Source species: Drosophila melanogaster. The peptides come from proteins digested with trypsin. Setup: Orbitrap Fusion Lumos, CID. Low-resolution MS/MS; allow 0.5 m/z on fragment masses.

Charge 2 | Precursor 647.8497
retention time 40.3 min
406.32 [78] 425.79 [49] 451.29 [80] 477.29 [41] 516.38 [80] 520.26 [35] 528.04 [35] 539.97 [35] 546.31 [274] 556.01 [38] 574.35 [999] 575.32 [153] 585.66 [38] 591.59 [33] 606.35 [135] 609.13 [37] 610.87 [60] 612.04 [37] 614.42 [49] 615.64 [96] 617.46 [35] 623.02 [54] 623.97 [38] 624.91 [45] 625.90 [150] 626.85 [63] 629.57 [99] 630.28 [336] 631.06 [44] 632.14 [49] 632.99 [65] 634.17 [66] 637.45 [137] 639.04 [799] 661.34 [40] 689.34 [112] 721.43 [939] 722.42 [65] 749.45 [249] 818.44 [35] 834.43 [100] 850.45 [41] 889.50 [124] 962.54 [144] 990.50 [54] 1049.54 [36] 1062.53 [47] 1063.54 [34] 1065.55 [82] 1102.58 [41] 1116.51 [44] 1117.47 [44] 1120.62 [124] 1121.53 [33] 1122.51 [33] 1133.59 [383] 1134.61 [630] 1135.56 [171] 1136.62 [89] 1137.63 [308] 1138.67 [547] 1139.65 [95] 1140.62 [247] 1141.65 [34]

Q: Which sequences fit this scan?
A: (+304.21)-TAEDLQSAR (99%)

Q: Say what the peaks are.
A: 406.32 b1 | 477.29 b2 | 574.35 y5 | 575.32 y5 isotope | 606.35 b3 | 639.04 p-H2O++ | 689.34 y6 | 721.43 b4 | 722.42 b4 isotope | 818.44 y7 | 834.43 b5 | 889.50 y8 | 962.54 b6 | 1049.54 b7 | 1102.58 b8-H2O | 1120.62 b8 | 1121.53 b8 isotope

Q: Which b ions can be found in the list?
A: b1, b2, b3, b4, b5, b6, b7 and b8.

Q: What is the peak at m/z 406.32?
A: m/z 406.32, ion b1, the first residue (T), charge 1+.

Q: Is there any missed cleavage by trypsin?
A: No missed sites.